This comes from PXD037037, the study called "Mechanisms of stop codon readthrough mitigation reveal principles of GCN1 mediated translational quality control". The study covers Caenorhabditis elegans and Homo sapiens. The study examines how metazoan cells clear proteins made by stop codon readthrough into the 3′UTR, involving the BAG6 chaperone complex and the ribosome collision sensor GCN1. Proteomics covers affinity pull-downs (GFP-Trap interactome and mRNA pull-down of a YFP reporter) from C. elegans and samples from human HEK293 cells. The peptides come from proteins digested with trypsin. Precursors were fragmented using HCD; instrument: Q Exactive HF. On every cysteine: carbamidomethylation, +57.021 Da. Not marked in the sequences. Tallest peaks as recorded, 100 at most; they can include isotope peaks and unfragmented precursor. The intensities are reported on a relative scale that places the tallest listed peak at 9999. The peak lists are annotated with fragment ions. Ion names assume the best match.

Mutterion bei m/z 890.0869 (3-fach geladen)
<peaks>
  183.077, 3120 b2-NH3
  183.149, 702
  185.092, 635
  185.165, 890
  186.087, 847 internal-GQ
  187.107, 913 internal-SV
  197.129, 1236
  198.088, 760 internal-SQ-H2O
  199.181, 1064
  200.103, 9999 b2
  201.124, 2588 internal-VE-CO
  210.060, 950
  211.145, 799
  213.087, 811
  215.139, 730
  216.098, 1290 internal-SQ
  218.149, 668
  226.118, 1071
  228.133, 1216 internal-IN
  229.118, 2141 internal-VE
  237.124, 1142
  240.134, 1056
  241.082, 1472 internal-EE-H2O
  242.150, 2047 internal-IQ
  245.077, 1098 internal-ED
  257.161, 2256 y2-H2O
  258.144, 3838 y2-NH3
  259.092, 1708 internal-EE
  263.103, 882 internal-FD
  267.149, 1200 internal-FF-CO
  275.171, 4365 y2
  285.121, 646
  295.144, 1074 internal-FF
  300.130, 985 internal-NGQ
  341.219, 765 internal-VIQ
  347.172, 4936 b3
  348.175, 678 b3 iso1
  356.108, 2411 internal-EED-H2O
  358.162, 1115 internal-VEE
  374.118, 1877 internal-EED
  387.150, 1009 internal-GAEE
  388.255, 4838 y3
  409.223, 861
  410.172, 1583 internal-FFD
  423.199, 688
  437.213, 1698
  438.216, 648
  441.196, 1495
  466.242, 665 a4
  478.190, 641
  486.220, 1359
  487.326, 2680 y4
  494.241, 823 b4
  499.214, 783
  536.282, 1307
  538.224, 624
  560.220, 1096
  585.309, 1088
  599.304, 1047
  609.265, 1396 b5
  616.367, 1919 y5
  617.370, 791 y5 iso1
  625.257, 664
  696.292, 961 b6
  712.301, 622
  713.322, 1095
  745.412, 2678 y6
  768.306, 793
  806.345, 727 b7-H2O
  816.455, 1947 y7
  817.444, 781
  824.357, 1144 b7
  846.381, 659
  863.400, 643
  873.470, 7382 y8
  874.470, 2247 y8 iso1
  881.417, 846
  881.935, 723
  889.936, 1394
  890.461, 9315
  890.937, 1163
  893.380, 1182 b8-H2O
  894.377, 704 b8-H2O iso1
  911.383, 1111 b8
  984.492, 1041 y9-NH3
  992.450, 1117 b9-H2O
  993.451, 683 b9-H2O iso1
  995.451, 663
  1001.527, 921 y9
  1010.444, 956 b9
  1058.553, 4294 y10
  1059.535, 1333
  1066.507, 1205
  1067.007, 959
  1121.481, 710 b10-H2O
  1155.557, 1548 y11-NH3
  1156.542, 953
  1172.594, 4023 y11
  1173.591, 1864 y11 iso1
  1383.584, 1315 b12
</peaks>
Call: AQFFDSQSVEEDINGQGAEEVIQK
Certainty: high, 99%
Chemical formula: C114H174N30O44
Backbone bonds with an ion: 19 of 23
Source protein: p-GlycoProtein related (pgp-8, G5EG03)
Organism: Caenorhabditis elegans
Observed mass: 2667.239 Da
Order not fixed by the main ion series: A1-Q2, E10-D12, Q23-K24